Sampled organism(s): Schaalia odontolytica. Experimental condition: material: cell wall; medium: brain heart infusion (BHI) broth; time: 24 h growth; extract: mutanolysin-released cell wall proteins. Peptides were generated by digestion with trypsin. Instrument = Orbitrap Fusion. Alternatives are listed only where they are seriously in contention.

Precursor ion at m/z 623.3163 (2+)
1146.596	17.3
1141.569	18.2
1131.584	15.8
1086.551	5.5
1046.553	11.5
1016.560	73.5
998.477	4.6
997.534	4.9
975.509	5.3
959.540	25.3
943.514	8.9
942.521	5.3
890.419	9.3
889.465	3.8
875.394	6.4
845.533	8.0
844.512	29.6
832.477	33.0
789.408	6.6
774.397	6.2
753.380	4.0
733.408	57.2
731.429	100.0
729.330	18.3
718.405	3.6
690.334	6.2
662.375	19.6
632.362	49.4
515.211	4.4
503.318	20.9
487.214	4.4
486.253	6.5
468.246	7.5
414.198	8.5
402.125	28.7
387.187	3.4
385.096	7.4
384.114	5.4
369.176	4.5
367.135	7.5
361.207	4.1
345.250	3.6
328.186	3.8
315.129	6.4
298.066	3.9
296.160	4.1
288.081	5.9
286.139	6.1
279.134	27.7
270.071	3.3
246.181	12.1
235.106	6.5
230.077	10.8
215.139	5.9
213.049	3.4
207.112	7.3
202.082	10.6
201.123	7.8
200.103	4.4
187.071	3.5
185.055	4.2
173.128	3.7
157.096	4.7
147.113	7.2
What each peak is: 731.429 is y7, 1016.560 is y10, 632.362 is y6, 844.512 is y8, 402.125 is b4, 959.540 is y9, 503.318 is y5, 1131.584 is y11, 246.181 is y2, 230.077 is b2, 202.082 is a2, 201.123 is int(TV), 385.096 is b4-NH3, 147.113 is y1, 286.139 is int(GDI), 288.081 is int(DGD), 384.114 is b4-H2O, 942.521 is y9-NH3, 487.214 is a5, 515.211 is b5, 328.186 is int(DIV), 173.128 is int(TV-CO), 345.250 is y3, 187.071 is int(EG), 213.049 is b2-NH3, 387.187 is int(VEGT), 270.071 is b3-NH3
Ranked matches:
- NDGDIVEGTVVK - 0.90
Mods: none
Share of listed intensity explained: 55%
Backbone bonds with an ion: 10 of 11
Measured neutral mass: 1244.618 Da
Peptide ends: one end was not made by the enzyme